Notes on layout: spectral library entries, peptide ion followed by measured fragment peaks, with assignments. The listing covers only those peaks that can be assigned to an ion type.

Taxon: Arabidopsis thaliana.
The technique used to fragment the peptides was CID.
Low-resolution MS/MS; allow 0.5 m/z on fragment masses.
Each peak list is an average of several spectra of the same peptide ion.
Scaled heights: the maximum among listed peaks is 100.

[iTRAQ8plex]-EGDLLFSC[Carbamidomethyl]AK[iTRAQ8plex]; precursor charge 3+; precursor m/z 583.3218
385.3 = 25 y4++
416.7 = 9 b5++
451.4 = 100 y1
452.5 = 7 y1 isotope
458.9 = 46 y5++
490.3 = 42 b6++
522.3 = 70 y2
523.3 = 10 y2 isotope
524.9 = 22 b7-H2O++
533.7 = 23 b7++
572.0 = 17 y7++
606.3 = 8 b3
682.4 = 26 y3
683.3 = 6 y3 isotope
769.4 = 28 y4
770.5 = 7 y4 isotope
832.4 = 82 b5
833.5 = 20 b5 isotope
916.5 = 9 y5
979.5 = 34 b6
980.6 = 9 b6 isotope
1066.6 = 7 b7
Match confidence: firm, 99%

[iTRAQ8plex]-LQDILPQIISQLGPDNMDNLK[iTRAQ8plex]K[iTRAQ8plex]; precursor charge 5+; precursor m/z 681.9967
451.3 = 3 y1
661.4 = 10 b3
662.5 = 1 b3 isotope
774.5 = 11 b4
775.6 = 4 b4 isotope
834.3 = 11 b12++
840.9 = 100 y17+++
878.6 = 17 y18+++
887.6 = 13 b5
888.6 = 4 b5 isotope
Match confidence: firm, 99%